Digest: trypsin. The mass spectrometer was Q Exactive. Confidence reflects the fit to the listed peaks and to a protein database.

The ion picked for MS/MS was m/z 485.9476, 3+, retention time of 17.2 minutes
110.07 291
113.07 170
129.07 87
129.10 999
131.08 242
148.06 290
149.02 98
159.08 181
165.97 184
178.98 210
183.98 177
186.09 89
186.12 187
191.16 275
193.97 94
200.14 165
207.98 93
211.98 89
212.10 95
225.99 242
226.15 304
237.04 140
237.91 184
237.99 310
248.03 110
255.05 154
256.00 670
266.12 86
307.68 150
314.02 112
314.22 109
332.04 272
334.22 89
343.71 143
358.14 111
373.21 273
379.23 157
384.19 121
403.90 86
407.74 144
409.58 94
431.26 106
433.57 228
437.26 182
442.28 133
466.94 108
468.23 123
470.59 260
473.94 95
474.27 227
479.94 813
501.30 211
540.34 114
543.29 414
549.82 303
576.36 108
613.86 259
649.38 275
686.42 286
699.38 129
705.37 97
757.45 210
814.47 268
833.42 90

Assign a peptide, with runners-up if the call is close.
GTAKANVGAGKKPKE [99%]

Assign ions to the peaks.
  131.08 a_2
  148.06 y_1
  159.08 b_2
  186.09 GAG internal
  212.10 b_3-H2O
  314.22 GKK internal
  343.71 y_6++
  373.21 y_3
  379.23 y_7++
  407.74 y_8++
  409.58 y_12+++
  466.94 y_14+++
  479.94 p-H2O+++
  501.30 y_4
  543.29 b_6
  549.82 y_11++
  613.86 y_12++
  649.38 y_13++
  686.42 y_6
  699.38 b_8
  757.45 y_7
  814.47 y_8